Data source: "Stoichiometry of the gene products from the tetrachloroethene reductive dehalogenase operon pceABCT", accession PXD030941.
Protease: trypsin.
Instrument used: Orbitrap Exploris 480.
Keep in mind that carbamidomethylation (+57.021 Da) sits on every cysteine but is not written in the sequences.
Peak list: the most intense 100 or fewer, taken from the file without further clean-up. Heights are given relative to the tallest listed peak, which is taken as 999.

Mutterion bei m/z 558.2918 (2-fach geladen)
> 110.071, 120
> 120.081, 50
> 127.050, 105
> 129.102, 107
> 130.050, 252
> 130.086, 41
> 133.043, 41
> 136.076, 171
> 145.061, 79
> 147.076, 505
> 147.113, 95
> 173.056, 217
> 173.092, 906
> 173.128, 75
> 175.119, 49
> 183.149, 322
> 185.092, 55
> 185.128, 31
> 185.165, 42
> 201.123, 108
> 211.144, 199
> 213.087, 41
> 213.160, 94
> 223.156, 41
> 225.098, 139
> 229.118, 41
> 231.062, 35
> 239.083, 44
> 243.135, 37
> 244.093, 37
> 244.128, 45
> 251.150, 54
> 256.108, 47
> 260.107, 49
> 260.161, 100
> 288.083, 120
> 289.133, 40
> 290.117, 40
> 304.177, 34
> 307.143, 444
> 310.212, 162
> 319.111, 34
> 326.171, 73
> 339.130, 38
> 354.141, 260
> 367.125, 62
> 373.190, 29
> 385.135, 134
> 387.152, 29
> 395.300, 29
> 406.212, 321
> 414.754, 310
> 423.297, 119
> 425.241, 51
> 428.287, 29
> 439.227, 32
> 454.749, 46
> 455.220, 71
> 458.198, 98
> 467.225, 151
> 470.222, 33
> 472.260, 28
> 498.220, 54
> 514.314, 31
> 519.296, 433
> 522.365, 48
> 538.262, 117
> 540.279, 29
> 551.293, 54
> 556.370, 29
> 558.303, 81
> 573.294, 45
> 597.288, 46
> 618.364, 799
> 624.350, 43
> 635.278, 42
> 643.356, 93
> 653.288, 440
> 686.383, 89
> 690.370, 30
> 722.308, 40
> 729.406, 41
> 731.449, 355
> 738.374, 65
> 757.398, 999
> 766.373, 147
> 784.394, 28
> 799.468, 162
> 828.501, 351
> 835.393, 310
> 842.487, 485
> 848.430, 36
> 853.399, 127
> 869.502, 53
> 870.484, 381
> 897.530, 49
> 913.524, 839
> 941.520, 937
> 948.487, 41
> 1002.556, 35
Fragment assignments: 147.11 (y1), 307.14 (y2), 406.21 (y3), 519.30 (y4), 618.36 (y5), 731.45 (y6), 828.50 (y7), 414.75 (y7++), 173.06 (b2), 288.08 (b3), 385.14 (b4), 498.22 (b5), 597.29 (b6), 129.10 (y1-H2O), 130.09 (y1-NH3), 289.13 (y2-H2O), 290.12 (y2-NH3), 367.13 (b4-H2O), 145.06 (a2), 470.22 (a5), 310.21 (int. PIV), 326.17 (int. DPI), 373.19 (int. IVC), 423.30 (int. PIVI), 425.24 (int. DPIV), 472.26 (int. VIVC), 522.37 (int. PIVIV), 133.04 (imm. C(cam))
Sequence: GDDPIVIVCK - 99%
Mods: only the fixed ones; Molecular formula: C48H82N12O16S; Share of listed intensity explained: 31%; Bonds covered: 8 of 9; Observed mass: 1114.569 Da; Cleavage: one end was not made by the enzyme; Order taken from the database: G1-D2